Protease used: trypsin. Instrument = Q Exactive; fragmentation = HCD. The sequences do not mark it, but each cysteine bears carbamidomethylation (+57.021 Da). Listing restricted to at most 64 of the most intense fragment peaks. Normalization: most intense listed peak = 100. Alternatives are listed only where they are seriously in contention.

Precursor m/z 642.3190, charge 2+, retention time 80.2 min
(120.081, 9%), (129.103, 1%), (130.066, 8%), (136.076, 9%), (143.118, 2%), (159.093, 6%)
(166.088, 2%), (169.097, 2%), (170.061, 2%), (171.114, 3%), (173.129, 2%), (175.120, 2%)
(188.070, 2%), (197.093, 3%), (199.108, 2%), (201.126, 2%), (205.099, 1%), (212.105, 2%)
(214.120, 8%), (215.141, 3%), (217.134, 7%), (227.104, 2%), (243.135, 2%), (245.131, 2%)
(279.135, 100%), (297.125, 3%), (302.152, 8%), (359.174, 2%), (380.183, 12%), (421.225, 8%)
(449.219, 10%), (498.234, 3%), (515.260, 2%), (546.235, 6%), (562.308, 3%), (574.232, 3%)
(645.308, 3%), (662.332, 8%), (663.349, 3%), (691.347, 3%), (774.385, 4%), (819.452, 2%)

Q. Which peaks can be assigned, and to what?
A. 279.135 [y2], 380.183 [y3], 214.120 [b2], 515.260 [b5], 662.332 [b6], 197.093 [b2-NH3], 498.234 [b5-NH3], 645.308 [b6-NH3], 171.114 [internal TP-CO], 199.108 [internal TP], 205.099 [internal FG], 212.105 [internal NP], 215.141 [internal IE-CO], 217.134 [internal PF-CO], 243.135 [internal IE], 245.131 [internal PF], 302.152 [internal PFG], 359.174 [internal NPF], 449.219 [internal PFGF], 562.308 [internal PFGFI], 691.347 [internal PFGFIE], 120.081 [imm. F], 136.076 [imm. Y]

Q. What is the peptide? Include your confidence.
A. VNPFGFIETPY
Confidence: almost certain

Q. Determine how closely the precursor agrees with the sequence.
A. 0.0 ppm, based on a calculated m/z of 642.3190.

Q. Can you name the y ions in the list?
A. y2 and y3.

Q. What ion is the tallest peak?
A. Identity of m/z 279.135: y2 - the last 2 residues (PY), charge 1+.